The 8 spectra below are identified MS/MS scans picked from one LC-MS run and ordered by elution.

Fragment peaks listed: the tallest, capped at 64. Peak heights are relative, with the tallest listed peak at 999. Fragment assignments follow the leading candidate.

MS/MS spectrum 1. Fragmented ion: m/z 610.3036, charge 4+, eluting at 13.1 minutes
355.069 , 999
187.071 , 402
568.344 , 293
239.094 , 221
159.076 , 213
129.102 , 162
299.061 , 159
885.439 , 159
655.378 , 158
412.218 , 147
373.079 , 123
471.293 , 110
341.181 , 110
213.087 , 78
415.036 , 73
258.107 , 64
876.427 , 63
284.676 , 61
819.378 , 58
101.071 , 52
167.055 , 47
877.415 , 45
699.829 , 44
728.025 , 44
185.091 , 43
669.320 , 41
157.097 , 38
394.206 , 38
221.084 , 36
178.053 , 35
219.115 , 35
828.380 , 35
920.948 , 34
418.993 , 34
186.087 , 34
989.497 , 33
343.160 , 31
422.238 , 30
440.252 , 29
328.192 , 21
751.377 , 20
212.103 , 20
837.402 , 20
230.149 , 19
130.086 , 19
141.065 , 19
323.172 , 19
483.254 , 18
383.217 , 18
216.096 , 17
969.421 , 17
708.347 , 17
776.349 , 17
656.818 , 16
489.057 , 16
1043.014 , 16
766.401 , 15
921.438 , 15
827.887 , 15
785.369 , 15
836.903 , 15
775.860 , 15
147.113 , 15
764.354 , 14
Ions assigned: y_1 +K at 147.113, y_4 +PNL at 471.293, y_5 +P at 568.344, y_5++ at 284.676, y_6 +S at 655.378, y_6++ at 328.192, y_17++ at 836.903, y_18++ +P at 885.439, y_19++ +A at 920.948, y_23+++ at 751.377, b_2 +N(+0.98)A at 187.071, b_3 +A at 258.107, b_7 at 669.320, b_18++ at 828.380, y_1-H2O at 129.102, y_1-NH3 at 130.086, y_7-NH3 at 766.401, y_7-H2O++ at 383.217, y_18-H2O++ at 876.427, b_17-H2O++ at 775.860, b_17-NH3++ at 776.349, b_18-H2O++ at 819.378, a_2 at 159.076, internal PDK at 341.181, internal APDK at 412.218, internal PPNL at 422.238, Q immonium at 101.071, y_17++ 13C at 837.402
Peptide: N(+0.98)AAPDKAPGSGDRVSGSSQSPPNLK
Confidence: 0.90
Runners-up: none
Error: +0.8 ppm
Cleavages seen: 10 of 24

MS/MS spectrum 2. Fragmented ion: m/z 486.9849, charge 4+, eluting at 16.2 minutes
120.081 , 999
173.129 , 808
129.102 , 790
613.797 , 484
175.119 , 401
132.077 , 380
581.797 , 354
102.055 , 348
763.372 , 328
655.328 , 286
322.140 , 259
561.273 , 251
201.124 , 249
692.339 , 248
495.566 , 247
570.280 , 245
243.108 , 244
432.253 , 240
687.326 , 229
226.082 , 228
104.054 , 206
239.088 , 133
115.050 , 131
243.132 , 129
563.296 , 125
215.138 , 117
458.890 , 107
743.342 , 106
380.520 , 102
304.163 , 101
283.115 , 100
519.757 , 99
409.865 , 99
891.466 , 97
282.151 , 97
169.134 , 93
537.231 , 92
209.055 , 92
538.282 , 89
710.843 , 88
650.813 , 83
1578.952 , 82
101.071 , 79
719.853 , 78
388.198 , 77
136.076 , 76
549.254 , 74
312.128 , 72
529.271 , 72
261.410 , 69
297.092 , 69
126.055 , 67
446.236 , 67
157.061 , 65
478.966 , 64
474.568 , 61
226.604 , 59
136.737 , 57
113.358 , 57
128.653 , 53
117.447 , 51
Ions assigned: y_1 +R at 175.119, y_2 +E at 304.163, y_3 +K at 432.253, y_4 +M at 563.296, y_4++ at 282.151, y_5 +E at 692.339, y_6 +A at 763.372, y_7 +K at 891.466, y_7++ at 446.236, y_8++ +M(+15.99) at 519.757, y_9++ +T at 570.280, y_9+++ at 380.520, y_10++ +S at 613.797, y_11++ +F at 687.326, b_2 +NQ at 243.108, y_9-CH4SO++ at 538.282, y_9-H2O++ at 561.273, y_10-CH4SO++ at 581.797, y_11-CH4SO++ at 655.328, y_12-NH3++ at 743.342, b_2-NH3 at 226.082, b_3-H2O at 312.128, internal SL-CO at 173.129, internal SL at 201.124, internal LE-CO at 215.138, internal LE at 243.132, Q immonium at 101.071, E immonium at 102.055, M immonium at 104.054, F immonium at 120.081
Peptide: NQSLEFSTM(+15.99)KAEMKER
Confidence: 0.99
Runners-up: none
Error: +1.2 ppm
Cleavages seen: 12 of 15

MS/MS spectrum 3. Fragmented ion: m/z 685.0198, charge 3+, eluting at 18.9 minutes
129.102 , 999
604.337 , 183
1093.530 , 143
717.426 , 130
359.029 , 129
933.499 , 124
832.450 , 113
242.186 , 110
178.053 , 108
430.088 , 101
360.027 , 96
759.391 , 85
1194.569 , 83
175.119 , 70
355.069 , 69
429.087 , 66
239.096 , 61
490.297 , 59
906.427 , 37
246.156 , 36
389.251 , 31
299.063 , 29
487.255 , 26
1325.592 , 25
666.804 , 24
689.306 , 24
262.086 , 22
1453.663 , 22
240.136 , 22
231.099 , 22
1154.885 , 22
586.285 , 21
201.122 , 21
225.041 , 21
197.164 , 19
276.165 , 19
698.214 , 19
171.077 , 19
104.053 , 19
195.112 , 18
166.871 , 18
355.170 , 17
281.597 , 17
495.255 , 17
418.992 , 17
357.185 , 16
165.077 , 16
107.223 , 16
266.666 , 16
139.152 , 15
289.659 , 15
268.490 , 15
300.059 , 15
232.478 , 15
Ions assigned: y_1 +R at 175.119, y_2 +T at 276.165, y_3 +L at 389.251, y_4 +T at 490.297, y_5 +N at 604.337, y_6 +I at 717.426, y_7 +D at 832.450, y_8 +T at 933.499, y_9 +C(+57.02) at 1093.530, y_10 +T at 1194.569, y_12 +QM at 1453.663, y_15++ +TEK at 906.427, b_2 +LK at 242.186, M immonium at 104.053
Peptide: LKTEKQMTC(+57.02)TDINTLTR
Confidence: 0.99
Runners-up: none
Error: +1.6 ppm
Cleavages seen: 12 of 16

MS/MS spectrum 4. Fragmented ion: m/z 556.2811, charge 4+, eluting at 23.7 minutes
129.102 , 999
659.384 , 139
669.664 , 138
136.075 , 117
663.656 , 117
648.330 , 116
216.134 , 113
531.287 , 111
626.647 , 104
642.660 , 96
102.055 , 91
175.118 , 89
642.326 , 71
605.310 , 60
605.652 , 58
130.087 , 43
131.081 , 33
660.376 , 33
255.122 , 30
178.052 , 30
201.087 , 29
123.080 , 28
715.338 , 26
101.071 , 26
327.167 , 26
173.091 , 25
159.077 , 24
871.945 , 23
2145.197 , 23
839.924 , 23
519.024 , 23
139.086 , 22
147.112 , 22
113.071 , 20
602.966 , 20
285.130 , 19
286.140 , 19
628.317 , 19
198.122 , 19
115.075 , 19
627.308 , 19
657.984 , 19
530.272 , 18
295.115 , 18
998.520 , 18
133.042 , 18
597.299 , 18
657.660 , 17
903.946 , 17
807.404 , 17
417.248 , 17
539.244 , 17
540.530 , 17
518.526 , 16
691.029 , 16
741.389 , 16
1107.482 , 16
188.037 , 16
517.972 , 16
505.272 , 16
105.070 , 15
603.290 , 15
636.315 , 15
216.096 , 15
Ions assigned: y_1 +R at 175.118, y_3 +LE at 417.248, y_4 +N at 531.287, y_5 +K at 659.384, y_14++ at 903.946, y_14+++ at 602.966, y_15+++ +A at 626.647, y_16+++ +E at 669.664, b_2 +SK at 216.134, b_3++ +E at 173.091, y_14-CH4SO++ at 871.945, b_2-H2O at 198.122, b_3-H2O at 327.167, Q immonium at 101.071, E immonium at 102.055, C(cam) immonium at 133.042
Peptide: SKEAENSRLC(+57.02)M(+15.99)QIKNLER
Confidence: 0.90
Runners-up: none
Error: +0.4 ppm
Cleavages seen: 7 of 17

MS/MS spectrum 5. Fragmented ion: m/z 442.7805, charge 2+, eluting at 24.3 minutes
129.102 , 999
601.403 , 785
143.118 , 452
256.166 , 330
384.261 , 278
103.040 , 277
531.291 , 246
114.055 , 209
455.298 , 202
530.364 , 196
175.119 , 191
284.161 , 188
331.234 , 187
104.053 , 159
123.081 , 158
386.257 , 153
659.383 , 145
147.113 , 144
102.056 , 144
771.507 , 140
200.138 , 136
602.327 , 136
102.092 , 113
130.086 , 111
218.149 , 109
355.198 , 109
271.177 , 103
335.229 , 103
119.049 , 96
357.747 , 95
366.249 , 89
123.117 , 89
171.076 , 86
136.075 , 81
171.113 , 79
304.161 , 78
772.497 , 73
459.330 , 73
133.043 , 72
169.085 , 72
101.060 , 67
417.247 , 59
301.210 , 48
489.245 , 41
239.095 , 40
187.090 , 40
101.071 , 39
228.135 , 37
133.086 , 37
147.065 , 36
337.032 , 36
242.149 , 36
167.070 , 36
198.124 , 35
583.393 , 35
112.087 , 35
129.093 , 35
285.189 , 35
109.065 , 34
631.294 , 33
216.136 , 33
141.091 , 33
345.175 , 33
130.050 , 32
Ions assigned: y_1 +K at 147.113, y_2 +A at 218.149, y_3 +L at 331.234, y_4 +K at 459.330, y_5 +A at 530.364, y_6 +A at 601.403, y_6++ at 301.210, y_7++ +I at 357.747, y_8 +G at 771.507, y_8++ at 386.257, b_1 +(+42.01)-A at 114.055, b_2 +G at 171.076, b_3 +I at 284.161, b_4 +A at 355.198, y_1-H2O at 129.102, y_1-NH3 at 130.086, y_2-H2O at 200.138, a_3 at 256.166, internal GIA at 242.149, internal AAK at 271.177, internal IAAK at 384.261
Peptide: (+42.01)-AGIAAKLAK
Confidence: 0.99
Runners-up: none
Error: -3.0 ppm
Cleavages seen: 8 of 8

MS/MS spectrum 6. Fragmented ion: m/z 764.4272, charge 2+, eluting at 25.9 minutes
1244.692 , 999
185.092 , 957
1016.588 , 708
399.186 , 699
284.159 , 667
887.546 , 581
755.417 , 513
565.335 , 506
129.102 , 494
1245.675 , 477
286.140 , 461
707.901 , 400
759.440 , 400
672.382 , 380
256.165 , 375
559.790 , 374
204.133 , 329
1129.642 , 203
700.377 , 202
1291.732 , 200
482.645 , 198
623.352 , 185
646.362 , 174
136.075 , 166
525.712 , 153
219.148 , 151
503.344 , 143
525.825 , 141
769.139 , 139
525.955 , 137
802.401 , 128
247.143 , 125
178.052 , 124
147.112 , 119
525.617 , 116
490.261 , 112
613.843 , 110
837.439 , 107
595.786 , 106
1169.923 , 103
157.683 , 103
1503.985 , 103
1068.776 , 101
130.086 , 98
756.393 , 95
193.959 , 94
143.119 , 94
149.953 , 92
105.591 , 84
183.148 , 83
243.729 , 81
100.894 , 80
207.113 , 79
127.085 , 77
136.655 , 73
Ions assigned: y_1 +K at 147.112, y_2 +G at 204.133, y_6 at 490.261, y_7 +R at 646.362, y_8 +L at 759.440, y_9 +K at 887.546, y_10 +E at 1016.588, y_11++ +L at 565.335, y_12 +D at 1244.692, y_13++ +V at 672.382, y_14++ +A at 707.901, b_2 +(+42.01)-AA at 185.092, b_3 +V at 284.159, b_4 +D at 399.186, y_1-H2O at 129.102, y_1-NH3 at 130.086, y_12-H2O++ at 613.843, a_3 at 256.165, precursor-H2O++ at 755.417, internal AVD at 286.140
Peptide: (+42.01)-AAVDLEKLRASGAGK
Confidence: 0.99
Runners-up: none
Error: -1.2 ppm
Cleavages seen: 11 of 14

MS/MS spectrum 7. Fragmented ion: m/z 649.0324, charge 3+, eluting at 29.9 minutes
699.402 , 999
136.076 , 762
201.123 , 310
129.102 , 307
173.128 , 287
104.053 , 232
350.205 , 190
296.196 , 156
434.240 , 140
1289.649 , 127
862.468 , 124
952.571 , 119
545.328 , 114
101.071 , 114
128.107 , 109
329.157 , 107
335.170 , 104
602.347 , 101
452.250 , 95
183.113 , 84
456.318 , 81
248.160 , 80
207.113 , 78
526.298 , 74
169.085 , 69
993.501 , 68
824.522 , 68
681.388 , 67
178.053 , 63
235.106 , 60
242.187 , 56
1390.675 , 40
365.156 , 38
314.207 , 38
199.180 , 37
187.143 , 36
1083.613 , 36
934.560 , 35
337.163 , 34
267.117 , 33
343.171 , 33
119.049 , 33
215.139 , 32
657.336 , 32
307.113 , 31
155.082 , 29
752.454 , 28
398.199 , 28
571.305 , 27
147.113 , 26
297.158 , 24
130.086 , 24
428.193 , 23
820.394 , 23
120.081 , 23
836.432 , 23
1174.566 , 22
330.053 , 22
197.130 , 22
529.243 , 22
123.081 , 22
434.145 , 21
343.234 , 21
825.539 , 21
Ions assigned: y_1 +K at 147.113, y_2 +T at 248.160, y_5 +PTV at 545.328, y_6 +G at 602.347, y_7 +P at 699.402, y_7++ at 350.205, y_8 +Y at 862.468, y_9 +M at 993.501, y_12 +PAQ at 1289.649, b_2 +VT at 201.123, b_3 +I at 314.207, b_8 at 824.522, b_9 +Q at 952.571, b_10 +M at 1083.613, y_1-H2O at 129.102, y_1-NH3 at 130.086, y_7-H2O at 681.388, b_2-H2O at 183.113, b_3-H2O at 296.196, b_9-H2O at 934.560, a_2 at 173.128, internal PG at 155.082, internal TI-CO at 187.143, internal TI-H2O at 197.130, internal TI at 215.139, internal IK at 242.187, internal PAQ at 297.158, internal IKT at 343.234, internal TPAQ at 398.199, internal PAQM at 428.193, internal PGPTV at 452.250, internal TIIK at 456.318, Q immonium at 101.071, M immonium at 104.053, Y immonium at 136.076
Peptide: VTIIKTPAQMYPGPTVTK
Confidence: 0.99
Runners-up: none
Error: -0.0 ppm
Cleavages seen: 11 of 17

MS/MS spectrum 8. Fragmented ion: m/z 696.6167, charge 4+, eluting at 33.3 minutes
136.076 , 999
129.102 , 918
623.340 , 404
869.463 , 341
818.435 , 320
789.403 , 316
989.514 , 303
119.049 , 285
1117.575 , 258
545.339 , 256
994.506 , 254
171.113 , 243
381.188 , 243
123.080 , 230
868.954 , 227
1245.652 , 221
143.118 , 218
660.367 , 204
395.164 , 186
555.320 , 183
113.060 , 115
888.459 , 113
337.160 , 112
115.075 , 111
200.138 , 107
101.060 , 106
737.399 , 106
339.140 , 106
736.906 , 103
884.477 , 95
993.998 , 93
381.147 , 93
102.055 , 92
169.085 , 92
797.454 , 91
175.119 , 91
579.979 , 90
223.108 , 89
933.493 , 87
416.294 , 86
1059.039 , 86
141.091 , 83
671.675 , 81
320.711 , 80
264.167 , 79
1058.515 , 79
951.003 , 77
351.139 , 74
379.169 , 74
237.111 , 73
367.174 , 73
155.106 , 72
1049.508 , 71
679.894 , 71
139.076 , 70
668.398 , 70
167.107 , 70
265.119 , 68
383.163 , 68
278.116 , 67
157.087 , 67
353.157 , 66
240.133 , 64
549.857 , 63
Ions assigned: y_1 +R at 175.119, y_3 +KL at 416.294, y_4 +E at 545.339, y_5 +D at 660.367, y_6 +E at 789.403, y_7 +V at 888.459, y_8 +T at 989.514, y_9 +Q at 1117.575, y_10 +K at 1245.652, y_10++ at 623.340, y_11++ +I at 679.894, y_12++ +N at 736.906, y_13++ +Y at 818.435, y_14++ +T at 868.954, y_16++ +SY at 993.998, y_17++ +E at 1058.515, b_2 +VA at 171.113, b_6 at 555.320, b_7 +L at 668.398, b_8 +E at 797.454, b_9 +S at 884.477, y_3-NH3++ at 200.138, y_4-H2O++ at 264.167, y_17-H2O++ at 1049.508, a_2 at 143.118, internal YT at 265.119, E immonium at 102.055, Y immonium at 136.076, y_14++ 13C at 869.463
Peptide: VAAKNALESYTYNIKQTVEDEKLR
Confidence: 0.99
Runners-up: none
Error: -4.5 ppm
Cleavages seen: 18 of 23

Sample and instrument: The origin of the sample is Homo sapiens. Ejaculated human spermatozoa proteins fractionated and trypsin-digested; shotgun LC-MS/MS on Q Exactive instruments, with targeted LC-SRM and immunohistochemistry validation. Recorded for this sample: material: ejaculated spermatozoa. The peptides result from digestion with trypsin. The data were collected using HCD fragmentation.